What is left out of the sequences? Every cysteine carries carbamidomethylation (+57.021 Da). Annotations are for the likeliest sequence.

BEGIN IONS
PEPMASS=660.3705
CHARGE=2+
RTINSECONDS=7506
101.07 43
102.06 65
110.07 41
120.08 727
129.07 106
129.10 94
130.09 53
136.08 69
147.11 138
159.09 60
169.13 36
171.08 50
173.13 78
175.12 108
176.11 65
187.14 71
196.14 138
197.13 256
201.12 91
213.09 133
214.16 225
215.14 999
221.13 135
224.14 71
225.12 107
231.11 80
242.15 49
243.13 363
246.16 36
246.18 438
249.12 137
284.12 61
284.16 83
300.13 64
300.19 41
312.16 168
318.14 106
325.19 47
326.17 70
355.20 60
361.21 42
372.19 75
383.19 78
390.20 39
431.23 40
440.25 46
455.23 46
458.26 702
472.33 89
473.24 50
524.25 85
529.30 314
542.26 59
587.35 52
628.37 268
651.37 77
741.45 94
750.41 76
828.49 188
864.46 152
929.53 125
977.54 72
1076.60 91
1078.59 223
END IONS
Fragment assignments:
* 175.12 = y_1
* 246.16 = y_2
* 472.33 = y_4
* 587.35 = y_5
* 750.41 = y_6
* 864.46 = y_7
* 977.54 = y_8
* 1078.59 = y_9
* 242.15 = b_2
* 224.14 = b_2-18
* 225.12 = b_2-17
* 325.19 = b_3-18
* 326.17 = b_3-17
* 101.07 = a_1
* 214.16 = a_2
* 651.37 = precursor-18^2+
* 136.08 = imm Y
First choice: QITLNYDIIAR (very strong, 99%)
Precursor mass error: +1.5 ppm; Share of listed intensity explained: 18%; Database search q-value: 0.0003; Protein: CC domain-containing protein (CELE_Y51H7C.13, A0A7R9SVJ0); Position in protein: 285-295; Taxon: Caenorhabditis elegans; Observed mass: 1318.726 Da; Stretches of unproven order: Q1-I2
Probable second peptide in the scan: EIFTSIVAPDVK, charge 2, m/z 659.87; its peaks: y_1 147.11, b_2 243.13, y_2 246.18, y_3 361.21, b_3 390.20, y_4 458.26, y_5 529.30, y_6 628.37, y_7 741.45, y_8 828.49, y_9 929.53, y_10 1076.60

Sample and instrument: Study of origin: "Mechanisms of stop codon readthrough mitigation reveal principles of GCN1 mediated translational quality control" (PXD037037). The study covers Caenorhabditis elegans and Homo sapiens. Peptides were produced with trypsin as the protease. Fragmentation: HCD; instrument: Q Exactive HF.